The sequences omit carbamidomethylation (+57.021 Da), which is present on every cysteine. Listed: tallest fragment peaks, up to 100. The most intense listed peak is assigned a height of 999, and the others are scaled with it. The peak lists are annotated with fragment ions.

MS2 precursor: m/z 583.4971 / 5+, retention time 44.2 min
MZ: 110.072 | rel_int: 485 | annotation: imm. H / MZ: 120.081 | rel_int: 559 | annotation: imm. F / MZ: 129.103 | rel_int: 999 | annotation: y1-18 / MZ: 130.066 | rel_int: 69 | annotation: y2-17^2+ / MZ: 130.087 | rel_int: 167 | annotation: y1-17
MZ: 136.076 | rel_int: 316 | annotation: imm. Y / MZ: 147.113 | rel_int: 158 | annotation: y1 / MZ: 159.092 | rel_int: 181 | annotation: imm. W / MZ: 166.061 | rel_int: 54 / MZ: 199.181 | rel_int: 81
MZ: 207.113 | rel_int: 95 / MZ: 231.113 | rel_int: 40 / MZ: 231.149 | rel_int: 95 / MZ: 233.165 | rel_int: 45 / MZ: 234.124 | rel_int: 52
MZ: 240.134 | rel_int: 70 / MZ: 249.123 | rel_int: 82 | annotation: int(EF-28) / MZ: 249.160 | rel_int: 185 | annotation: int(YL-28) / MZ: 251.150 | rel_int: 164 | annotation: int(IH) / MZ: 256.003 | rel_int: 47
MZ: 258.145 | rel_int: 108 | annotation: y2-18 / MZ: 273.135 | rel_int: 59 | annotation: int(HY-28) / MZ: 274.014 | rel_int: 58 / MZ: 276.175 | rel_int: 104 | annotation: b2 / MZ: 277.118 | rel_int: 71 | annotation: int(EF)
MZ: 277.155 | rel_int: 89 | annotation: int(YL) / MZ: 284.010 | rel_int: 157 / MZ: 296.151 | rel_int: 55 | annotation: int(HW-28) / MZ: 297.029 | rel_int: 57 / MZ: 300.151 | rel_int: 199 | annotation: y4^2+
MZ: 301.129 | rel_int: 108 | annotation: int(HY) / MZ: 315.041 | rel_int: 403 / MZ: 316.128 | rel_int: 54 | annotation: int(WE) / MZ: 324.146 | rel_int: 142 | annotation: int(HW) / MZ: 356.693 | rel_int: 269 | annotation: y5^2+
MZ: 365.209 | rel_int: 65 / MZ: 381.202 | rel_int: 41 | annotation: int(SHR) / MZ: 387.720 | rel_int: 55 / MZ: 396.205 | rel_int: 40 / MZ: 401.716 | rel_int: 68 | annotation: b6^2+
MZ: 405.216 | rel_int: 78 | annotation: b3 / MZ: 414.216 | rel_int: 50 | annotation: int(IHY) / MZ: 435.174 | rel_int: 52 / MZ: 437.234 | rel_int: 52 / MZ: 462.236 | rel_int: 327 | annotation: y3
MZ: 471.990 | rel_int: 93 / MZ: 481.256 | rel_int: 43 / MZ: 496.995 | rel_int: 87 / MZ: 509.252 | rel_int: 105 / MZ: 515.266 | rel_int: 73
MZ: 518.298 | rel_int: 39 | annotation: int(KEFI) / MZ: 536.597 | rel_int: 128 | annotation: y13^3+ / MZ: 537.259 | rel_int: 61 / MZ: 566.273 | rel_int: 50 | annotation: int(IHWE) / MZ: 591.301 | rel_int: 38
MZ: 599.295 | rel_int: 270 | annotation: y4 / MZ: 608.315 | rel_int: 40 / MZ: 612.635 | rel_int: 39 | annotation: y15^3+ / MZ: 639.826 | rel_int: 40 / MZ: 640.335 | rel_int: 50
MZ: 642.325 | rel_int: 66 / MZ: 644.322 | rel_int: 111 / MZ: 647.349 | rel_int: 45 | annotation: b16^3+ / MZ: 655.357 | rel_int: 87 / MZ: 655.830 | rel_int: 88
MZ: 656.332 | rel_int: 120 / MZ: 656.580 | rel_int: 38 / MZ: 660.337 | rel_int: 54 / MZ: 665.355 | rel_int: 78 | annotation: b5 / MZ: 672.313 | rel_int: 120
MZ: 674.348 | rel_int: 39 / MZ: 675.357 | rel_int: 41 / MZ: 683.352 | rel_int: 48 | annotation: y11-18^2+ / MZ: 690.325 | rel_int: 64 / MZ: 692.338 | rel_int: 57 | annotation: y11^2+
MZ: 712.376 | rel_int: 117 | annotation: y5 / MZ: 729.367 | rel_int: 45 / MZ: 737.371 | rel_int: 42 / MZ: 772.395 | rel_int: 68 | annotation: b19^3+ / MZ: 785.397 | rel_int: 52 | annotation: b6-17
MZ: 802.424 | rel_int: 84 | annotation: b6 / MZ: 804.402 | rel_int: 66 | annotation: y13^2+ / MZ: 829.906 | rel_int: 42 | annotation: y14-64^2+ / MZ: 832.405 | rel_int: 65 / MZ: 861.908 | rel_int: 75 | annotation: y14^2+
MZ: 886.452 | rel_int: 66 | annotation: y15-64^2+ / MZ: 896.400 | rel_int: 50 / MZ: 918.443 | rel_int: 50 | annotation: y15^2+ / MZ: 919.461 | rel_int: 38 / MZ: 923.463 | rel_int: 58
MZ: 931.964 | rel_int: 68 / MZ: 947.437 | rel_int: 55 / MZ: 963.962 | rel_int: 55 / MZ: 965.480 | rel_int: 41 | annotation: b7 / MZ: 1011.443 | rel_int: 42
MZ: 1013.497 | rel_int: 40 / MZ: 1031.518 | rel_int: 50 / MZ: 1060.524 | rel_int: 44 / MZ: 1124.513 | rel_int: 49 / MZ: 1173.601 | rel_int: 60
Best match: FKEFIHYLLDSHRPVGM[Oxidation]DIHWEK (0.99)
Mods: oxidation on M17
Calculated mass: 2912.4432 Da
Intensity explained: 64%
Organism: Homo sapiens
Measured neutral mass: 2912.449 Da
Residues whose order the peaks leave open: F1-K2, F4-I5, S11-H12, R13-G16, M17-D18, W21-E22

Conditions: Organism: Homo sapiens. The protein sample was treated with trypsin for digestion. Peptides were fragmented with HCD.